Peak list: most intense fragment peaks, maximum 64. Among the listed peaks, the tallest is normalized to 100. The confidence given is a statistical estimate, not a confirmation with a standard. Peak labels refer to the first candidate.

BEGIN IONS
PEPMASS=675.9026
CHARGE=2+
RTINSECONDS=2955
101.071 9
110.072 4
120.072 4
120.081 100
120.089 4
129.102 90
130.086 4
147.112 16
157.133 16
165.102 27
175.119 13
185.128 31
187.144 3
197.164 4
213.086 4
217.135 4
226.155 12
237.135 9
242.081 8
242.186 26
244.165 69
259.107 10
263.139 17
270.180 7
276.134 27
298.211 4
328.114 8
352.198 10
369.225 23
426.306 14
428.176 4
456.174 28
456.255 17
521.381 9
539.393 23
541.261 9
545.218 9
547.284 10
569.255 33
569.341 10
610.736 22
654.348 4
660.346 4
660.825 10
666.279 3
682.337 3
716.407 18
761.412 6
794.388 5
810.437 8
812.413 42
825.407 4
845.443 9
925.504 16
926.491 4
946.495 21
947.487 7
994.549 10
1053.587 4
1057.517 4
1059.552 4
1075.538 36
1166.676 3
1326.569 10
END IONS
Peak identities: {"129.102": "y1-H2O", "244.165": "y2", "812.413": "y7", "569.255": "PDDQI internal", "185.128": "b2", "456.174": "PDDQ internal", "539.393": "b5", "925.504": "y8", "157.133": "a2", "147.112": "y1", "426.306": "b4", "226.155": "y2-H2O", "994.549": "b9", "521.381": "b5-H2O", "101.071": "immonium Q", "328.114": "PDD internal", "1053.587": "y9", "130.086": "y1-NH3", "298.211": "b3", "1166.676": "y10"}
Ranked matches:
1. LAIKLPDDQIPK, 99%
Modified residues: none | Bonds covered: 7 of 11 | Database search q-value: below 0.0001 | Species: Homo sapiens | Residues whose order the peaks leave open: L1-A2, P6-Q9

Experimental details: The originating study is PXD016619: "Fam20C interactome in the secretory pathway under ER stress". Sample species: Homo sapiens. Anti-FLAG immunoprecipitation from HepG2 lysates, SDS-PAGE, in-gel trypsin digestion; nano-LC on C18 column, Q Exactive, data-dependent top-20 HCD, positive mode. Experimental condition: strain: HepG2; material: cells; genotype: FLAG-tagged Fam20C overexpression; extract: anti-FLAG immunoprecipitation, in-gel digest. Proteins were proteolysed with trypsin. Fragmentation was carried out by HCD, with Q Exactive as the instrument.